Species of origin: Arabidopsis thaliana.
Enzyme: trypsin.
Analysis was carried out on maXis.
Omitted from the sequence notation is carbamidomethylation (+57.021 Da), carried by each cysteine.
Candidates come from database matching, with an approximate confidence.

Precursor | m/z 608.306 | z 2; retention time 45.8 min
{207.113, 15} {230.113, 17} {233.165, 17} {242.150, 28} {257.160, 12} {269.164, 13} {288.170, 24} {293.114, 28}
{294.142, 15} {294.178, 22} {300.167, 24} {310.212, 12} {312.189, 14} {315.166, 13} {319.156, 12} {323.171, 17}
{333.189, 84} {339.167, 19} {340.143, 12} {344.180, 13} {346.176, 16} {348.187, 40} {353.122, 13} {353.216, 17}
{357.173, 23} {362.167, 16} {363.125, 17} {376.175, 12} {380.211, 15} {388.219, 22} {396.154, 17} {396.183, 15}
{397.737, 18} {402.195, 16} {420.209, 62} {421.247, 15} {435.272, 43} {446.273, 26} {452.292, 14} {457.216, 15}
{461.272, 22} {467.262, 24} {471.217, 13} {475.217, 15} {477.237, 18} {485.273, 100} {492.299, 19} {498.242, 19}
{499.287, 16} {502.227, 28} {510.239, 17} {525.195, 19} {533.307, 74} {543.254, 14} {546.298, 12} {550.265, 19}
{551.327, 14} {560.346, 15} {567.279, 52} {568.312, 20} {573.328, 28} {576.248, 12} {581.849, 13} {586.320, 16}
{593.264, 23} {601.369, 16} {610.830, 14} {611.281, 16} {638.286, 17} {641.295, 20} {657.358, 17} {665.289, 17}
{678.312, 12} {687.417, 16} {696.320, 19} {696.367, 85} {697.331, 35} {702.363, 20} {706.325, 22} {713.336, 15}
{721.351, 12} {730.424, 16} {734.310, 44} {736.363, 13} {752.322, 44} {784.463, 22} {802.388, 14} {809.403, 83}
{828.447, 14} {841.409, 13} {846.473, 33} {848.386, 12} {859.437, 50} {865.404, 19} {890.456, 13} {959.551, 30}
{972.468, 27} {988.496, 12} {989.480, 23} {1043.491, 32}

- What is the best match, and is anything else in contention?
  QVEYYSLWK - 99%

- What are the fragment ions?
  333.189 → y(2)
339.167 → b(3)-H2O
340.143 → b(3)-NH3
357.173 → b(3)
446.273 → y(3)
502.227 → b(4)-H2O
533.307 → y(4)
550.265 → YSLW internal
665.289 → b(5)-H2O
696.367 → y(5)
752.322 → b(6)-H2O
841.409 → y(6)-H2O
859.437 → y(6)
865.404 → b(7)-H2O

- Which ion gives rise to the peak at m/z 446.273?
  That's y(3) at m/z 446.273, in other words the last 3 residues (LWK), charge 1+.

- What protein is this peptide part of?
  Alpha/beta-Hydrolases superfamily protein (MHK10.17, F4IN30), residues 491 to 499; the same sequence is also encoded elsewhere (other genes: 2).

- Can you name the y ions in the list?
  y2, y3, y4, y5 and y6.